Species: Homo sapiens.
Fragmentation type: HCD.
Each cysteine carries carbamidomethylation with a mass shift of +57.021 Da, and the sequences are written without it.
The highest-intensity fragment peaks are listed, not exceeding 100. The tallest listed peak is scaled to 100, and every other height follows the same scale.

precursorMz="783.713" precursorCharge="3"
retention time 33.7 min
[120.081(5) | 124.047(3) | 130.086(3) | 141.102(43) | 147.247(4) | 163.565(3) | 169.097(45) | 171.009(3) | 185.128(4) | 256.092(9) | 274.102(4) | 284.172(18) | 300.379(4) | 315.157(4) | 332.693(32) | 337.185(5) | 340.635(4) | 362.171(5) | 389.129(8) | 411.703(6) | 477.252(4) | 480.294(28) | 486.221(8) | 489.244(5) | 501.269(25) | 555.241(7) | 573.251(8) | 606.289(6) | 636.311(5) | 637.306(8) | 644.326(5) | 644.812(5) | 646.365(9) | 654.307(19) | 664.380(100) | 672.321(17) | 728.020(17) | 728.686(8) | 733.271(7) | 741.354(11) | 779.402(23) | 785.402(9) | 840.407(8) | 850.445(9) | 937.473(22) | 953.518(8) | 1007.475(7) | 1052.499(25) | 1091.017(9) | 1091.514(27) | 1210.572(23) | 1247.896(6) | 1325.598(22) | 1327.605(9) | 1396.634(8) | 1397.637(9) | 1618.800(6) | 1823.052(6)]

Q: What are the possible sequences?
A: PAPASTQ[Deamidated]SVLADGTDSADPSPVHK
ID confidence: secure, 99%

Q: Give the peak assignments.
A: 130.086 y(1)-17; 141.102 a(2); 169.097 b(2); 185.128 internal LA; 256.092 internal DGT-18; 274.102 internal DGT; 284.172 y(2); 332.693 y(6)(2+); 337.185 b(4); 389.129 internal DGTD; 480.294 y(4); 486.221 internal PASTQ[Deamidated]; 573.251 internal PASTQ[Deamidated]S; 646.365 y(6)-18; 654.307 b(7); 664.380 y(6); 779.402 y(7); 840.407 b(9); 850.445 y(8); 937.473 y(9); 1052.499 y(10); 1091.017 y(22)(2+); 1210.572 y(12); 1325.598 y(13); 1396.634 y(14); 1397.637 y(14) M+1

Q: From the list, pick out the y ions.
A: y2, y4, y6, y7, y8, y9, y10, y12, y13, y14 and y22.

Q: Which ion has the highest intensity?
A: The annotation at m/z 664.380 is y(6), which stands for the last 6 residues (PSPVHK), charge 1+.